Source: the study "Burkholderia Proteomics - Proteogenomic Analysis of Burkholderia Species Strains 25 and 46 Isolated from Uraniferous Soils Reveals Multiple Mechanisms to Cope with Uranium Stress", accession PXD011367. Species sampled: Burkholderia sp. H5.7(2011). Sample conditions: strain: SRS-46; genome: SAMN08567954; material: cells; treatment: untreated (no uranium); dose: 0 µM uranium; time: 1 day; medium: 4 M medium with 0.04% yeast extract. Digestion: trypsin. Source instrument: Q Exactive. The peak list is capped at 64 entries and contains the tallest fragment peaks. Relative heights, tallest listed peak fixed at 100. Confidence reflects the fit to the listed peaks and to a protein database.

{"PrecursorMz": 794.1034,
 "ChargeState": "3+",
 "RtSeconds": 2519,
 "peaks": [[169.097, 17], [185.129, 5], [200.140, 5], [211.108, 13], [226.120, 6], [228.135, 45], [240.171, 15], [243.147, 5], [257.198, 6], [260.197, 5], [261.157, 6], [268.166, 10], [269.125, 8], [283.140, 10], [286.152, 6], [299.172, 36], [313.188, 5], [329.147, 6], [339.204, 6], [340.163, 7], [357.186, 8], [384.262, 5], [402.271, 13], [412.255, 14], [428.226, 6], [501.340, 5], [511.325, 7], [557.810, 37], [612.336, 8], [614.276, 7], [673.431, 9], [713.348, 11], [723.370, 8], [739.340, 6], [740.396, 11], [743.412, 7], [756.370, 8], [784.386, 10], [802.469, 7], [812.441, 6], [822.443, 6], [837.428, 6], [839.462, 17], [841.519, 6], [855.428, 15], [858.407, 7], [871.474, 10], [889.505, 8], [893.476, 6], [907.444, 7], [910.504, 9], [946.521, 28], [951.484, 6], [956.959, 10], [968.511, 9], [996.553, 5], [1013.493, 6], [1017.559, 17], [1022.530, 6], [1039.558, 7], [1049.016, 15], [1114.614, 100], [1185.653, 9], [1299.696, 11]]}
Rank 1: no confident match